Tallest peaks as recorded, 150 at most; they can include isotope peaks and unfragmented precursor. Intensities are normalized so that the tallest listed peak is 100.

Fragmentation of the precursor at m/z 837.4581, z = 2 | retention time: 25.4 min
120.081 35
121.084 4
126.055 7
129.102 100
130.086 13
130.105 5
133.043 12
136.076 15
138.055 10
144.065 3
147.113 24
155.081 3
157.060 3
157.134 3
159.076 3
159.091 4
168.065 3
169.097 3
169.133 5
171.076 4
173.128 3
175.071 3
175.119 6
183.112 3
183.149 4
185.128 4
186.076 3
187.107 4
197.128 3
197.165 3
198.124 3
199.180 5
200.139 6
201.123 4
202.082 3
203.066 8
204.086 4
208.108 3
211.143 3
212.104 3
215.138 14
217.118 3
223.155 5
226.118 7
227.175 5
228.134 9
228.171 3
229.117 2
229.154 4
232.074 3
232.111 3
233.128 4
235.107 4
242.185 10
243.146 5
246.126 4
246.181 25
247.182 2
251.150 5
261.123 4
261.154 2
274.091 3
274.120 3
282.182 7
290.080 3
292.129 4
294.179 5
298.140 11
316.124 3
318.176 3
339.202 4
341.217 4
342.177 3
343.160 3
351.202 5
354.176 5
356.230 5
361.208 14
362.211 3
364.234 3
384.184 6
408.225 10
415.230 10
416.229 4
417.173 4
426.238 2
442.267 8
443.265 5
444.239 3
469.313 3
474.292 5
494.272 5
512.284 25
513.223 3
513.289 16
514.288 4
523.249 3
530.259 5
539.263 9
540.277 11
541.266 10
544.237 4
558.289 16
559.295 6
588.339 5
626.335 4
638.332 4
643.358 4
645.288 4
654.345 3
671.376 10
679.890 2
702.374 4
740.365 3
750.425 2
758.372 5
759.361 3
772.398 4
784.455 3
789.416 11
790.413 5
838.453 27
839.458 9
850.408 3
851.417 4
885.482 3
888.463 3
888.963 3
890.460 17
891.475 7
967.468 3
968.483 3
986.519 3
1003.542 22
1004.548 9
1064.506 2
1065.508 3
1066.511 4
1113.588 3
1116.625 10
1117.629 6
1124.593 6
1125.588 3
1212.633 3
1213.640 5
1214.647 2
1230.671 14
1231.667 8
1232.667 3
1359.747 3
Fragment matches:
147.113 y(1)+ +K
246.181 y(2)+ +V
361.208 y(3)+ +D
474.292 y(4)+ +I
588.339 y(5)+ +N
702.374 y(6)+ +N
789.416 y(7)+ +S
890.460 y(8)+ +T
1003.542 y(9)+ +L
1116.625 y(10)+ +I
1230.671 y(11)+ +N
679.890 y(12)++ +K
203.066 b(2)+ +DS
444.239 b(4)+ +LK
558.289 b(5)+ +N
671.376 b(6)+ +I
784.455 b(7)+ +L
129.102 y(1)-H2O+
130.086 y(1)-NH3+
228.171 y(2)-H2O+
229.154 y(2)-NH3+
986.519 y(9)-NH3+
1213.640 y(11)-NH3+
298.140 b(3)-H2O+
426.238 b(4)-H2O+
540.277 b(5)-H2O+
541.266 b(5)-NH3+
654.345 b(6)-NH3+
175.071 a(2)+
316.124 internal SNN
341.217 internal NIL
342.177 internal NNI
343.160 internal NID
356.230 internal LKN
417.173 internal TSNN
442.267 internal NILT
443.265 internal SLKN
469.313 internal LKNI
130.105 y(1)-H2O+ iso1
247.182 y(2)+ iso1
362.211 y(3)+ iso1
559.295 b(5)+ iso1
790.413 y(7)+ iso1
1004.548 y(9)+ iso1
1117.629 y(10)+ iso1
1214.647 y(11)-NH3+ iso1
1231.667 y(11)+ iso1
1232.667 y(11)+ iso2
Best hit: DSLKNILTSNNIDVK
Est. probability: 0.99
Chemical formula: C71H124N20O26 | Theoretical neutral mass: 1672.8996 Da | Error: +1.2 ppm | Bonds covered: 13 of 14 | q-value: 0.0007 | From protein: Apolipoprotein D (APOD, P05090) | Location: 161-175 | Species: Homo sapiens | Termini: one end was not made by the enzyme | Stretches of unproven order: D1-S2

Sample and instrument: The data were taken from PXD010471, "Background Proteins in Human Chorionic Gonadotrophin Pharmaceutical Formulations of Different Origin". Sample from Homo sapiens. Protease used: trypsin. Acquisition details: instrument Q Exactive, fragmentation HCD.